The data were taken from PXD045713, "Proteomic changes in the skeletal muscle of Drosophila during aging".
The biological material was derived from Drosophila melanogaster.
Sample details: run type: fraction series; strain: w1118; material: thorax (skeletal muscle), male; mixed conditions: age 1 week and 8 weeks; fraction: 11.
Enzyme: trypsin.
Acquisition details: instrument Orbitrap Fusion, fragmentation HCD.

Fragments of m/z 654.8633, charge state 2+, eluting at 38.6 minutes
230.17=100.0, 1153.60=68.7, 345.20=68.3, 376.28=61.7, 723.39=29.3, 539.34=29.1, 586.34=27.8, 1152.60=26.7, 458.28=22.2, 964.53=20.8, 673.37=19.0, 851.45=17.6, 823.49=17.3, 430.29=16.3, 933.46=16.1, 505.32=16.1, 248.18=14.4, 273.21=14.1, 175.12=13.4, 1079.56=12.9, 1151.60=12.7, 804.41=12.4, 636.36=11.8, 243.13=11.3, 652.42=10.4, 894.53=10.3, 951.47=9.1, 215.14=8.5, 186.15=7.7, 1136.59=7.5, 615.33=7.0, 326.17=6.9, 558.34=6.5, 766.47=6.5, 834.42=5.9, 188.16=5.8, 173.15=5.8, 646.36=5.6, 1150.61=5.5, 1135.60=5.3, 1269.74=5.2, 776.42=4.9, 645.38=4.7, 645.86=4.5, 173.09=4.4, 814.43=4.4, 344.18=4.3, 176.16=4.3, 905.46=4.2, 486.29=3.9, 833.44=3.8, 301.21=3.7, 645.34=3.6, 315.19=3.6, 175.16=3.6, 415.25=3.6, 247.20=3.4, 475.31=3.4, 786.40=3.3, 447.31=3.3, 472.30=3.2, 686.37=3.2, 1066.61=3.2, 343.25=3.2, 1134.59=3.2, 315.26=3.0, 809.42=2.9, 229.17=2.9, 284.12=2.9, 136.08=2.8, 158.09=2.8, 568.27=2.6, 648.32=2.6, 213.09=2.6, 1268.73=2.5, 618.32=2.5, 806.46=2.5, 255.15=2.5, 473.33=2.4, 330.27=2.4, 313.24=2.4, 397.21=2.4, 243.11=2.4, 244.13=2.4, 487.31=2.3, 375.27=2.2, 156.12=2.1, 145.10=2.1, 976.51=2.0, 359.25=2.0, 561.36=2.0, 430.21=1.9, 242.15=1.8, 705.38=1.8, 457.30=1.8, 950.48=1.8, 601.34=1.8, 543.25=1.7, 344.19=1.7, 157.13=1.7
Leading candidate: [+229.1629]-DIQSMEK[+229.1629]
Match probability: 99%
PTMs: a TMT 6/10/11-plex tag on the N-terminus and a TMT 6/10/11-plex tag on K7 | Precursor error: -3.1 ppm | Share of listed intensity explained: 51% | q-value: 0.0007 | Protein: GH11294p (SmydA-1, Q7K561) | Taxon: Drosophila melanogaster | Order not shown by the fragments: none
Annotated peaks:
y1 +K[+229.1629]: 376.28
y2 +E: 505.32
y3 +M: 636.36
y4 +S: 723.39
y5 +Q: 851.45
y6 +I: 964.53
b1 +[+229.1629]-D: 345.20
b2 +I: 458.28
b3 +Q: 586.34
b4 +S: 673.37
b5 +M: 804.41
b6 +E: 933.46
y1-NH3: 359.25
y2-H2O: 487.31
y4-H2O: 705.38
y5-H2O: 833.44
y5-NH3: 834.42
b5-H2O: 786.40
a2: 430.29
a3: 558.34
a4: 645.38
a5: 776.42
a6: 905.46
p-H2O++: 645.86
p-NH3++: 646.36
intact tag: 230.17